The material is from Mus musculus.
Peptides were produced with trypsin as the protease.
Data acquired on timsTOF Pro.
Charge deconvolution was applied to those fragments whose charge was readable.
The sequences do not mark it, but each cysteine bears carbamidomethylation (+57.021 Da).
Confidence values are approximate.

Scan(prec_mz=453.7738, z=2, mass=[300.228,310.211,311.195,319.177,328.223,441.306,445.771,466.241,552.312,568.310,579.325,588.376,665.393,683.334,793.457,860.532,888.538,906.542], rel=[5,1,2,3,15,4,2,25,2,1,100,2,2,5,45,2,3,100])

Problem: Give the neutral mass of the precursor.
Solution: M = (m/z − 1.00728) × 2 = 905.533 Da.

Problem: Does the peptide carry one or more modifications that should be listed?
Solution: Yes - hydroxyisobutyrylation on K2.

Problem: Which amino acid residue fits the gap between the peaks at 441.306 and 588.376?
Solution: That is a gap of 147.070, so it matches phenylalanine (F) (residue mass 147.068).

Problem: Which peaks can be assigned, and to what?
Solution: {"466.24": "y4", "579.33": "y5", "793.46": "y6", "328.22": "b2", "441.31": "b3", "588.38": "b4", "310.21": "b2-H2O", "311.20": "b2-NH3", "300.23": "a2", "906.54": "precursor"}

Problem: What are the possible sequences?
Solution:
  IK(+86.04)IFGSR | 0.90